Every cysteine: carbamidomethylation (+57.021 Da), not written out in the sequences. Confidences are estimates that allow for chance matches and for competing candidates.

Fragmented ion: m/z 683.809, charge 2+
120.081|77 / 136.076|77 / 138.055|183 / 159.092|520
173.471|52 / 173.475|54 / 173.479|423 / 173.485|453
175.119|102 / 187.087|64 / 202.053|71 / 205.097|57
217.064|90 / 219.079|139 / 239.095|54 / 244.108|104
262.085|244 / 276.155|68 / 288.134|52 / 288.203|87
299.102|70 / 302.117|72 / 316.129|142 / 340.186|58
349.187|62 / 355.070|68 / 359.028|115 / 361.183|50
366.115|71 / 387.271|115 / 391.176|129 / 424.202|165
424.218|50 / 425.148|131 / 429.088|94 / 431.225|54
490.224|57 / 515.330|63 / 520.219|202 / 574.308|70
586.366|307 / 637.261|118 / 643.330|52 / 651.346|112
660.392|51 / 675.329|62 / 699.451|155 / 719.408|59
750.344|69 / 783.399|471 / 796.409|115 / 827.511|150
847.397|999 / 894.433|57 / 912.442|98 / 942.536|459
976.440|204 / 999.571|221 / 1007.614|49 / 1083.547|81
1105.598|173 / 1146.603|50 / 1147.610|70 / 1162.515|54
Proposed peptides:
1. FGWEPIM[Oxidation]EEGR (confidence 0.99)
Modifications: oxidation on M7
Molecular formula: C61H87N15O19S
Matched intensity: 39%
Cleavages seen: 8 of 10
Source protein: Glutamate--cysteine ligase (CHLRE_02g077100v5, A8IA77)
Organism: Chlamydomonas reinhardtii
Assigned peaks: immonium F (120.081), immonium W (159.092), y1 (175.119), b2-H2O (187.087), b2 (205.097), internal-EPI (340.186), y3 (361.183), b3 (391.176), y7++ (424.202), y4 (490.224), b4 (520.219), y5 (637.261), y6 (750.344), y7-CH4SO (783.399), y7 (847.397), y8-CH4SO (912.442), y8 (976.440), y9 (1162.515)
Likely interfering peptide: M[Oxidation]NYDQIAQVLR (2+, m/z 683.84): b2 (262.085), y2 (288.203), y3 (387.271), b3 (425.148), y4 (515.330), y5 (586.366), y6 (699.451), y7 (827.511), y8 (942.536), y9 (1105.598)

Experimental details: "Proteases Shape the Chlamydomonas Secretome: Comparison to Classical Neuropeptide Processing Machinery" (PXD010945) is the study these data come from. Sample source (organism): Chlamydomonas reinhardtii. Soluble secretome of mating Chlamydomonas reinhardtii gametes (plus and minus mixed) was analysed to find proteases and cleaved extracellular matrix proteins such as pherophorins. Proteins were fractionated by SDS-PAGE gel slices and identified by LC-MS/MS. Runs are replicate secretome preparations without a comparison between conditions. The sample was digested using trypsin. Spectra were acquired by HCD fragmentation; the instrument was Orbitrap Fusion.